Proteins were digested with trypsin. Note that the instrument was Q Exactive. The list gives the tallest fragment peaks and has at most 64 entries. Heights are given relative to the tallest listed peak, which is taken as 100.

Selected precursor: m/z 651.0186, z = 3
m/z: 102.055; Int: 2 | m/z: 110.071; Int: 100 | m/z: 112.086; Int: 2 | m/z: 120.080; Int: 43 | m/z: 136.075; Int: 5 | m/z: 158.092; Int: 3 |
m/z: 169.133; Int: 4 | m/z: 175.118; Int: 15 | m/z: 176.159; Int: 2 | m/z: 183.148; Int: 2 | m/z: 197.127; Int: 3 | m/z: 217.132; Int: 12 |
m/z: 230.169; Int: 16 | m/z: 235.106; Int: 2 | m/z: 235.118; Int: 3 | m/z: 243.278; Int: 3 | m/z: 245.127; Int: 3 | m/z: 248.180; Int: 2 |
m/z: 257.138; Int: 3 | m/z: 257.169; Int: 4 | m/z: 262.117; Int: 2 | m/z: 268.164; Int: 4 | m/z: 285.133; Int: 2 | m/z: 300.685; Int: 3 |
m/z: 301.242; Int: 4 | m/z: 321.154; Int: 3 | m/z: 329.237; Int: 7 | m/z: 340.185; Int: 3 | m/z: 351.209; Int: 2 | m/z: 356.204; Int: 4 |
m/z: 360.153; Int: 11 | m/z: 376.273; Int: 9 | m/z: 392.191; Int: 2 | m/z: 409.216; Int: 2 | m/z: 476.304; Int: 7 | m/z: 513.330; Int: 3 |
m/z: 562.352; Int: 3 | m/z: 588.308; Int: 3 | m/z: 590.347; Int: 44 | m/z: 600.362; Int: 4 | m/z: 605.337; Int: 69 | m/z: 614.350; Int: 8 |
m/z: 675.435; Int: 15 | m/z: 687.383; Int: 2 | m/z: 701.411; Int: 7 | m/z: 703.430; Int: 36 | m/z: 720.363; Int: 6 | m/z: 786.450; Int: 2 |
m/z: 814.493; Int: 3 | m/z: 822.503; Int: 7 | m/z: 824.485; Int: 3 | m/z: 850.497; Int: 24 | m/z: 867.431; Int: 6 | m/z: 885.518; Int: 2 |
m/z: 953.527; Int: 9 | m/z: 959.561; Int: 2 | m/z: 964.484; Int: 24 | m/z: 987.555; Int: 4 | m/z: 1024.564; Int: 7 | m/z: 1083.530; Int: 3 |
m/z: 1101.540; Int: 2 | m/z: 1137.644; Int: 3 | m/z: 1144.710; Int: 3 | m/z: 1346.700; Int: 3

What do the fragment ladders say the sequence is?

The 3+ precursor ion, m/z 651.0186, has neutral mass 1950.034 Da.

From a start of water plus a proton (19.018), the y ions read from the C-terminal end:
y1 175.118: +156.100 = R
y3 409.216: +234.098 = a gap that may be A + Y, or F + S, or H + P (this step gives no order)
y5 605.337: +196.121 = a gap that may be P + V (this step gives no order)
y6 720.363: +115.026 = D
y7 867.431: +147.068 = F
y8 964.484: +97.053 = P
y9 1101.540: +137.056 = H
MH+ - last y ion: 849.50 = an unread stretch

b series, N-terminal end first, starting from the mass of a proton (1.007):
b1 329.237: +328.230 = V with the terminal +229.16
b2 476.304: +147.067 = F
b3 590.347: +114.043 = N
b4 703.430: +113.083 = L/I
b5 850.497: +147.067 = F
b6 987.555: +137.058 = H
b ion 1346.700: +359.145 = an unread stretch

Result: [TMT6plex]-VFNLFHPFD[gap 196.121][gap 234.098]R, incomplete where a mass is shown. Leu and Ile weigh the same, so both are written L.

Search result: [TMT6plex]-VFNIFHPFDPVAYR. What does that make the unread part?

Gap 196.121 -> PV (196.121)
Gap 234.098 -> AY (234.100)
The peptide's calculated mass is 1950.035 Da.

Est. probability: 0.99
Assignments:
y1: 175.118
y3: 409.216
y5: 605.337
y6: 720.363
y7: 867.431
y8: 964.484
y9: 1101.540
b1: 329.237
b2: 476.304
b3: 590.347
b4: 703.430
b5: 850.497
b6: 987.555
b9: 1346.700
y1-NH3: 158.092
y2-NH3: 321.154
y3-NH3: 392.191
y5-NH3: 588.308
y9-H2O: 1083.530
a1: 301.242
a3: 562.352
a4: 675.435
a5: 822.503
a6: 959.561
int(PV-CO): 169.133
int(PV): 197.127
int(PF-CO): 217.132
int(AY): 235.106
int(HP): 235.118
int(PF): 245.127
int(FH-CO): 257.138
int(FN): 262.117
int(PVA): 268.164
int(FH): 285.133
int(PFD): 360.153
imm(H): 110.071
imm(R-NH3): 112.086
imm(F): 120.080
imm(Y): 136.075
cleaved tag: 230.169